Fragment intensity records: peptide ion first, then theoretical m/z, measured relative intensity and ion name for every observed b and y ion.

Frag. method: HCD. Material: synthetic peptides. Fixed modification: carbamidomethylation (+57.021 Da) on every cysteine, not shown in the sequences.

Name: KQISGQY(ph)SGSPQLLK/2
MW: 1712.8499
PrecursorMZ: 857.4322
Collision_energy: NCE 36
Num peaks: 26
147.11 39 y1
257.16 22 b2
260.20 43 y2
370.24 41 b3
373.28 30 y3
457.28 15 b4
501.34 3 y4
514.30 4 b5
558.74 4 b10 2+
598.39 100 y5
607.27 5 b11 2+
642.36 10 b6
671.30 9 b12 2+
685.42 14 y6
727.84 3 b13 2+
742.45 20 y7
829.48 31 y8
885.39 11 b7
1029.44 5 b9
1072.51 20 y9
1116.47 70 b10
1257.59 32 y11
1341.58 17 b12
1344.62 50 y12
1454.67 3 b13
1457.70 19 y13

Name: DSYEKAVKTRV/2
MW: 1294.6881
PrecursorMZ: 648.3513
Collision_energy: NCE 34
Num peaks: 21
118.09 2 y1
203.07 11 b2
274.19 6 y2
337.22 2 y6 2+
366.13 13 b3
375.24 16 y3
401.27 27 y7 2+
465.79 18 y8 2+
495.17 11 b4
503.33 44 y4
547.32 24 y9 2+
589.81 16 b10 2+
590.84 35 y10 2+
602.40 48 y5
623.27 2 b5
673.44 100 y6
694.30 13 b6
793.37 4 b7
801.53 49 y7
930.57 23 y8
1093.64 4 y9

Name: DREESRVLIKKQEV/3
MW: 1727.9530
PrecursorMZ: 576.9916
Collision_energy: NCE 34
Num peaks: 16
118.09 38 y1
247.13 8 y2
272.14 4 b2
387.18 31 b6 2+
401.18 4 b3
436.71 8 b7 2+
493.26 19 b8 2+
503.28 15 y4
530.22 54 b4
549.80 38 b9 2+
600.38 35 y10 2+
613.85 69 b10 2+
677.89 100 b11 2+
729.42 4 y12 2+
741.92 35 b12 2+
806.44 4 b13 2+

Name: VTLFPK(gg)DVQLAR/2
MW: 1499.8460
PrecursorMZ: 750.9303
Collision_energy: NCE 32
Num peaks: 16
175.12 3 y1
201.12 9 b2
246.16 2 y2
314.21 5 b3
359.24 2 y3
461.28 1 b4
472.27 3 y7 2+
487.30 3 y4
520.80 99 y8 2+
586.37 10 y5
594.33 32 y9 2+
701.39 12 y6
943.53 9 y7
1040.58 100 y8
1187.65 21 y9
1300.74 5 y10

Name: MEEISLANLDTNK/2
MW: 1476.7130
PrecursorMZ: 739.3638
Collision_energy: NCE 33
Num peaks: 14
147.11 4 y1
261.09 100 b2
261.16 15 y2
362.20 22 y3
390.13 100 b3
477.23 25 y4
503.22 6 b4
704.36 29 y6
775.39 53 y7
888.48 26 y8
975.51 82 y9
1088.59 23 y10
1217.64 20 y11
1346.68 3 y12